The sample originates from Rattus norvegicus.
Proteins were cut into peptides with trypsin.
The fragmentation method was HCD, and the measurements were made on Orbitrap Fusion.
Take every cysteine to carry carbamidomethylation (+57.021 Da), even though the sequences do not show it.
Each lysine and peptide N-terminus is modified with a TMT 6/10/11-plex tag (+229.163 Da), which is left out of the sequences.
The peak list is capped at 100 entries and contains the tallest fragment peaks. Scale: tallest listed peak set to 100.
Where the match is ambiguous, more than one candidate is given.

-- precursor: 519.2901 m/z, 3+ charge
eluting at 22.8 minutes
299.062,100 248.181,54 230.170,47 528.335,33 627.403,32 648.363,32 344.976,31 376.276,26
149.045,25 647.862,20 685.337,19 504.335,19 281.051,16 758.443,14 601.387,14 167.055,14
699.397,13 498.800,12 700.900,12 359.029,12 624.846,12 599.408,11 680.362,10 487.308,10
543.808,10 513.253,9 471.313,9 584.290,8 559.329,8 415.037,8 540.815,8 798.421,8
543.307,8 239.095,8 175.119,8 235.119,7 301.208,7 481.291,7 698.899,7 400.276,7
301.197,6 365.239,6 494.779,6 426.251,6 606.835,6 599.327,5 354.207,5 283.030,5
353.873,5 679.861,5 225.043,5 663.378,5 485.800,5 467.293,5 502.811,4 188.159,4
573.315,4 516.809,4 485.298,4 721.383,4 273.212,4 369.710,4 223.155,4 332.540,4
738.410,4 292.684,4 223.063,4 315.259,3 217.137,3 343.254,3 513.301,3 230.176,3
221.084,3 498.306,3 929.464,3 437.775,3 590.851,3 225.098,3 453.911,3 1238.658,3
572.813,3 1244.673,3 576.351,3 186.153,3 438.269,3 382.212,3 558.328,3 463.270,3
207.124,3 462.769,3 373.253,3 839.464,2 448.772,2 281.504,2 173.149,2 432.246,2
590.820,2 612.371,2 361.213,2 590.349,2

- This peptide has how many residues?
  13 residues.

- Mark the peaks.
  y1+ 175.119, y4+ 513.253, y5+ 584.290, y6+ 685.337, y7+ 798.421, y8+ 929.464, b1+ 301.208, b2+ 400.276, b3+ 471.313, b4+ 528.335, b5+ 627.403, b6+ 758.443, a1+ 273.212, a5+ 599.408, intact tag 230.170

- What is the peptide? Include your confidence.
  - AVAGVMITASHNR	very high

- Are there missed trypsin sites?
  None present.

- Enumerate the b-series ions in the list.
  b1, b2, b3, b4, b5 and b6.

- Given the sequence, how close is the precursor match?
  Error in ppm: -1.2 (calculated m/z 519.2907).